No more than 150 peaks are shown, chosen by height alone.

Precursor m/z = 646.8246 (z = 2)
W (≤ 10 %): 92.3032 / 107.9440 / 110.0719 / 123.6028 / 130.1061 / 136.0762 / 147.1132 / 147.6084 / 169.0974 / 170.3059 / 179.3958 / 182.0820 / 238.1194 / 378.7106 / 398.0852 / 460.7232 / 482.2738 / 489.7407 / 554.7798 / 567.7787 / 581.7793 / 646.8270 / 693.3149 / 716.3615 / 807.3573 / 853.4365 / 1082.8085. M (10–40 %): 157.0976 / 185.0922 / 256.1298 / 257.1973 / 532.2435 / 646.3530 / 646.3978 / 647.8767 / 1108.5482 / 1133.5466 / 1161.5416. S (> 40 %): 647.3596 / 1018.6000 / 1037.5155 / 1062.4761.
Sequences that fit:
1) SPAPSHAYHGGVL: confident
Elemental formula: C58H85N17O17
Calculated mass: 1291.6309 Da
Intensity explained: 53%
Cleavages seen: 6 of 12
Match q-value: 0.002
Source protein: Anoctamin-1 (ANO1, Q5XXA6)
Protein positions: 974-986
Organism: Homo sapiens
Precursor neutral mass: 1291.635 Da
Order not fixed by the main ion series: S1-P2, P4-S5, H6-Y8, H9-G11
Ions assigned: 110.0719 immonium H, 136.0762 immonium Y, 157.0976 a2, 169.0974 int PA, 185.0922 b2, 238.1194 b3-H2O, 256.1298 b3, 482.2738 y5, 554.7798 y11^2+, 646.8270 precursor^2+, 693.3149 int PSHAYH, 853.4365 y8, 1037.5155 y10, 1062.4761 b11, 1108.5482 y11, 1133.5466 a12, 1161.5416 b12

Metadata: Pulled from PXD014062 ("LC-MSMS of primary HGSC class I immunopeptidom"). The analysed material came from Homo sapiens. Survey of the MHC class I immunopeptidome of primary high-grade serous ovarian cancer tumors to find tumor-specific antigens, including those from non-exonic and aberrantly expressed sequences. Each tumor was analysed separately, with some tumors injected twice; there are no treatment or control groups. The workflow contained no protease digestion step. The peptides were measured on Q Exactive HF.